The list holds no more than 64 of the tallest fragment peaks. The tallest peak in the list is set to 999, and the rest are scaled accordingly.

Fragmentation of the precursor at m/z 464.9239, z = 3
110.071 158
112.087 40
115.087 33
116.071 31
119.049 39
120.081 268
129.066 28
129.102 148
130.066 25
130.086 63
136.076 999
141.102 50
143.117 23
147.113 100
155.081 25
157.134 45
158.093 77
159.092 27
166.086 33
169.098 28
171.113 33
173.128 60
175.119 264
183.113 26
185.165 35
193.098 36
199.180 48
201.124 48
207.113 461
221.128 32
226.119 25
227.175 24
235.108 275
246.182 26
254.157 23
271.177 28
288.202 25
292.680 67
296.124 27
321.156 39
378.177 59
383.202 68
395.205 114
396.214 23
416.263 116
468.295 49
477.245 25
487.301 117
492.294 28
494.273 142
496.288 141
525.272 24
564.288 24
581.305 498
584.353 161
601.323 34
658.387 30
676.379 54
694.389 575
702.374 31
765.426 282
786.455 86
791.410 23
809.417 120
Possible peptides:
1. RPELPTDPAGALR - 0.99
Elemental formula: C60H101N19O19; Theoretical neutral mass: 1391.7521 Da; Mass error: -1.6 ppm; Explained intensity: 29%; Protein match: Protein phosphatase 1F (PPM1F, G1SEK2); Observed mass: 1391.750 Da; Stretches of unproven order: R1-E3, P5-T6, G10-A11
Matched peaks:
110.071 158 n/a
112.087 40 R-NH3 immonium
115.087 33 n/a
116.071 31 n/a
119.049 39 n/a
120.081 268 n/a
129.066 28 n/a
129.102 148 n/a
130.066 25 n/a
130.086 63 n/a
136.076 999 n/a
141.102 50 n/a
143.117 23 n/a
147.113 100 n/a
155.081 25 n/a
157.134 45 n/a
158.093 77 y(1)-NH3
159.092 27 n/a
166.086 33 n/a
169.098 28 n/a
171.113 33 n/a
173.128 60 n/a
175.119 264 y(1)
183.113 26 n/a
185.165 35 n/a
193.098 36 n/a
199.180 48 n/a
201.124 48 n/a
207.113 461 n/a
221.128 32 n/a
226.119 25 int(PAG)
227.175 24 n/a
235.108 275 n/a
246.182 26 n/a
254.157 23 n/a
271.177 28 y(2)-NH3
288.202 25 y(2)
292.680 67 y(6)(2+)
296.124 27 n/a
321.156 39 n/a
378.177 59 n/a
383.202 68 b(3)
395.205 114 n/a
396.214 23 n/a
416.263 116 y(4)
468.295 49 a(4)
477.245 25 n/a
487.301 117 y(5)
492.294 28 n/a
494.273 142 n/a
496.288 141 b(4)
525.272 24 n/a
564.288 24 n/a
581.305 498 n/a
584.353 161 y(6)
601.323 34 n/a
658.387 30 n/a
676.379 54 b(6)-H2O
694.389 575 b(6)
702.374 31 n/a
765.426 282 n/a
786.455 86 n/a
791.410 23 b(7)-H2O
809.417 120 b(7)
Probably mixed in: YALSVGYR (2+), giving 235.108 is b(2), 395.205 is y(3), 494.273 is y(4), 581.305 is y(5), 765.426 is y(7)

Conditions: Species sampled: Oryctolagus cuniculus. Conditions of this sample: material: brain-derived extracellular vesicles. The protein sample was treated with trypsin for digestion. The instrument used was Orbitrap Exploris 240.